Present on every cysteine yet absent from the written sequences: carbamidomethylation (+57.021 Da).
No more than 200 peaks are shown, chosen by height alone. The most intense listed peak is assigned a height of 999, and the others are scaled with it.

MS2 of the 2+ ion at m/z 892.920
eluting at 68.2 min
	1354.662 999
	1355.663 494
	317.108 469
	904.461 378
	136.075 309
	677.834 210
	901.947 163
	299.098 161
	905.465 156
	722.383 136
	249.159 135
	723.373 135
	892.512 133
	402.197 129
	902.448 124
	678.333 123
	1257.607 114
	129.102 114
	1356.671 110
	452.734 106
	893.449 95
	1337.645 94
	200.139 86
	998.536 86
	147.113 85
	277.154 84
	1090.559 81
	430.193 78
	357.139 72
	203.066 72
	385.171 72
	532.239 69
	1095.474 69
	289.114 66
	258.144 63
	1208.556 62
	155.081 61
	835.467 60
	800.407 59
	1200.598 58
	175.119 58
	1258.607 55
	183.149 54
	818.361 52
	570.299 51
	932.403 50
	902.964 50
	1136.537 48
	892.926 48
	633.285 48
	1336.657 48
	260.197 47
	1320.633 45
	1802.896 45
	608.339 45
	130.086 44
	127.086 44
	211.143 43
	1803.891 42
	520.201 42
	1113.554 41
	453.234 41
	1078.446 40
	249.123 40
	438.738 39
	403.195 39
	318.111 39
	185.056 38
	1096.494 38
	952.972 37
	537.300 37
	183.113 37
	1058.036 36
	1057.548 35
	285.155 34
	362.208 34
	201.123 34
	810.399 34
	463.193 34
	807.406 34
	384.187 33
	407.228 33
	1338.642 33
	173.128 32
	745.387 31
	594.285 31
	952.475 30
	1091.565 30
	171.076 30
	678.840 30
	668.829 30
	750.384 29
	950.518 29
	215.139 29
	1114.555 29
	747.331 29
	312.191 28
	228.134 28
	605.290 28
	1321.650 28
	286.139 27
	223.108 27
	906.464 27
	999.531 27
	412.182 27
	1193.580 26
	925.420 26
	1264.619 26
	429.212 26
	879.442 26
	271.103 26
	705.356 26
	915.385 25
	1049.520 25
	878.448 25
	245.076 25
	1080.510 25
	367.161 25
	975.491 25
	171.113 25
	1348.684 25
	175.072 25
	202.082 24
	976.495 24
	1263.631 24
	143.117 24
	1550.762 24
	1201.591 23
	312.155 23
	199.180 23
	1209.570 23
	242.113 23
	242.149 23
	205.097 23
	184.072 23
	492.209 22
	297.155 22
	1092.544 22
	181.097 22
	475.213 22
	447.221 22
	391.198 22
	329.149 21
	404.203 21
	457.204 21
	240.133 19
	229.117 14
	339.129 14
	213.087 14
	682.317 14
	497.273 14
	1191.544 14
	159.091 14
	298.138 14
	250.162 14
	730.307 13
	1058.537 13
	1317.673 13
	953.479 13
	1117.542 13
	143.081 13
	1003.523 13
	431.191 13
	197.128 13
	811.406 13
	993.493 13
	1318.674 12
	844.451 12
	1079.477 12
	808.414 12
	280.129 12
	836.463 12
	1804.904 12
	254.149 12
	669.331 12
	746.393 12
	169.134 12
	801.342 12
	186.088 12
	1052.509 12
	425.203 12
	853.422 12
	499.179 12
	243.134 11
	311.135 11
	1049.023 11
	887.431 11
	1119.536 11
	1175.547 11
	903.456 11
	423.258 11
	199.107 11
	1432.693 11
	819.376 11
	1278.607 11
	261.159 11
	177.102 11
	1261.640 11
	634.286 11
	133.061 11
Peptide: DSNIPGSDYINANYIK picked at isotope +1, probable, 90%
Elemental formula: C78H118N20O28 | Monoisotopic mass: 1782.8424 Da | Intensity explained: 54% | Organism: Homo sapiens
Marked peaks: 147.113 y1 | 260.197 y2 | 423.258 y3 | 537.300 y4 | 608.339 y5 | 722.383 y6 | 835.467 y7 | 998.536 y8 | 1113.554 y9 | 1200.598 y10 | 1257.607 y11 | 1354.662 y12 | 677.834 y12++ | 203.066 b2 | 317.108 b3 | 430.193 b4 | 129.102 y1-H2O | 130.086 y1-NH3 | 705.356 y6-NH3 | 1336.657 y12-H2O | 1337.645 y12-NH3 | 668.829 y12-H2O++ | 185.056 b2-H2O | 299.098 b3-H2O | 412.182 b4-H2O | 175.072 a2 | 289.114 a3 | 402.197 a4 | 127.086 int PG-CO | 155.081 int PG | 183.149 int IP-CO | 184.072 int SN-H2O | 186.088 int NA | 200.139 int NI-CO | 202.082 int SN | 211.143 int IP | 228.134 int NI | 242.113 int PGS | 249.159 int YI-CO | 277.154 int YI | 357.139 int PGSD | 391.198 int YIN | 463.193 int NANY | 520.201 int PGSDY | 633.285 int PGSDYI | 136.075 immonium Y | 250.162 int YI-CO M+1 | 318.111 b3 M+1 | 634.286 int PGSDYI M+1 | 669.331 y12-H2O++ M+1 | 678.333 y12++ M+1 | 678.840 y12++ M+2 | 836.463 y7 M+1 | 999.531 y8 M+1 | 1114.555 y9 M+1 | 1201.591 y10 M+1 | 1258.607 y11 M+1 | 1338.642 y12-NH3 M+1 | 1355.663 y12 M+1 | 1356.671 y12 M+2

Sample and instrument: Species sampled: Homo sapiens. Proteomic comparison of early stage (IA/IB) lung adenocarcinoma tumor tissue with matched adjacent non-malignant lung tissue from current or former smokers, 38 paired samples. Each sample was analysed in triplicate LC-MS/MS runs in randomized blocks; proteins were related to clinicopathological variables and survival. The sample: material: lung tissue; clinical group: lung adenocarcinoma tumor; method: nanoLC-MS/MS, Q Exactive Plus, data-dependent, label-free. Cleavage enzyme: trypsin. Fragmentation method: HCD.